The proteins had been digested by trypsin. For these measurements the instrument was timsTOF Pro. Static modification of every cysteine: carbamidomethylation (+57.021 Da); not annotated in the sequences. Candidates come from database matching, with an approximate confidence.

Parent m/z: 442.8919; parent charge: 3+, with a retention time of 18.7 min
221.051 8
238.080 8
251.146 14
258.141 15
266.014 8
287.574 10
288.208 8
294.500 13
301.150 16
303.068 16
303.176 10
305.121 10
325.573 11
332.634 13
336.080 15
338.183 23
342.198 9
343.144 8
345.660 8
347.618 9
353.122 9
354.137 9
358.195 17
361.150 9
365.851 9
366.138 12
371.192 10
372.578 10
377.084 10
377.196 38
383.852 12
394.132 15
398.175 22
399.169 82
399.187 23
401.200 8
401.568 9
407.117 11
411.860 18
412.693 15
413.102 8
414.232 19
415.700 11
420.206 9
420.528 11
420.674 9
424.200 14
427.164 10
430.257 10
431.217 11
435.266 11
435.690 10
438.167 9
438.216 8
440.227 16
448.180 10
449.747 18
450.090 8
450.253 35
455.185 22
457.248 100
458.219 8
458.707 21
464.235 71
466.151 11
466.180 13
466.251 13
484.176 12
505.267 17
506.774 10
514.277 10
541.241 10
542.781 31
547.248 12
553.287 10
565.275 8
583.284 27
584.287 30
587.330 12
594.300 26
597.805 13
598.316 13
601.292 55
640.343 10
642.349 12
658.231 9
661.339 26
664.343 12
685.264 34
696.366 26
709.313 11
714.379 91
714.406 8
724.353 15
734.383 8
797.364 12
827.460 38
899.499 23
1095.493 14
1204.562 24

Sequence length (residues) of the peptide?
12 residues long.

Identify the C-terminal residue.
K = lysine.

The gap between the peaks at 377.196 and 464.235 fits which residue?
A gap of 87.039 fits serine (S), residue mass 87.032.

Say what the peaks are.
| m/z | ion |
|---|---|
| 377.196 | y3+ +TEK |
| 464.235 | y4+ +S |
| 601.292 | y5+ +H |
| 301.150 | y5++ |
| 714.379 | y6+ +L |
| 827.460 | y7+ +I |
| 414.232 | y7++ |
| 449.747 | y8++ +A |
| 514.277 | y9++ +E |
| 542.781 | y10++ +G |
| 258.141 | y2-H2O+ |
| 583.284 | y5-H2O+ |
| 696.366 | y6-H2O+ |
| 505.267 | y9-H2O++ |
| 597.805 | y11-H2O++ |
| 338.183 | LHS internal |
| 371.192 | GEAI internal |
| 455.185 | HSTE internal |

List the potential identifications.
NQGEAILHSTEK [0.99]

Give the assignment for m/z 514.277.
It is y9++ at m/z 514.277: the last 9 residues (EAILHSTEK), charge 2+.

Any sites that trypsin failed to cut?
Zero missed sites.

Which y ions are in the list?
y3, y4, y5, y6, y7, y8, y9 and y10.